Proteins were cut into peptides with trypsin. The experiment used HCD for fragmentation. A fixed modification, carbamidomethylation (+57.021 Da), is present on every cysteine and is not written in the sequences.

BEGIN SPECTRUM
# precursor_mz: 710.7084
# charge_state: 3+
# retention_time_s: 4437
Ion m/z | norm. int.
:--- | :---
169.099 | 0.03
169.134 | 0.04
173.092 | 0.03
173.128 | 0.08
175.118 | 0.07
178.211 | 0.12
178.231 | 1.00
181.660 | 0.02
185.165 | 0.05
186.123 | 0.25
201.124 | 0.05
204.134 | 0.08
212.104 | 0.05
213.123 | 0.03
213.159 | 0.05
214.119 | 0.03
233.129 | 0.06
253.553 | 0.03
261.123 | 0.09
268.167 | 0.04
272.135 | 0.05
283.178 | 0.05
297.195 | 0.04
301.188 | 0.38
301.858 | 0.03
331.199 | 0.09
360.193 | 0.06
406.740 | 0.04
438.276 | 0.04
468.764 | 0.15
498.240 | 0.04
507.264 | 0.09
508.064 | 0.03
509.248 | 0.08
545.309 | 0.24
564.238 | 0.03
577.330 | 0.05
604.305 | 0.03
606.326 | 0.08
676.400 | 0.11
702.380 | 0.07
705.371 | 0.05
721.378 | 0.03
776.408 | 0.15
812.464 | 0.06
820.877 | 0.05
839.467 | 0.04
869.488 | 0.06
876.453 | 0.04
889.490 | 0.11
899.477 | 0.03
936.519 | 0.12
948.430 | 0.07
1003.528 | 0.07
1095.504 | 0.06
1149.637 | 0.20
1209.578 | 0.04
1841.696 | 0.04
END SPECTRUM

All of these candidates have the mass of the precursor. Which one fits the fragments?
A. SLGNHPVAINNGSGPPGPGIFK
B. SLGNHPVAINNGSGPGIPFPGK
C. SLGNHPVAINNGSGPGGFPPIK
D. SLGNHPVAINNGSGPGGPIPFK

Option B. b and y ions matched: 10 for A, 12 for B, 10 for C and 10 for D.

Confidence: high, 99%
Peak identities:
173.13  a_2
186.12  y_2-H2O
201.12  b_2
204.13  y_2
212.10  internal GPG
268.17  internal PVA
283.18  y_3-H2O
301.19  y_3
406.74  y_8²⁺
509.25  b_5
545.31  y_5
705.37  b_7
776.41  b_8
812.46  y_8
869.49  y_9
889.49  b_9
1003.53  b_10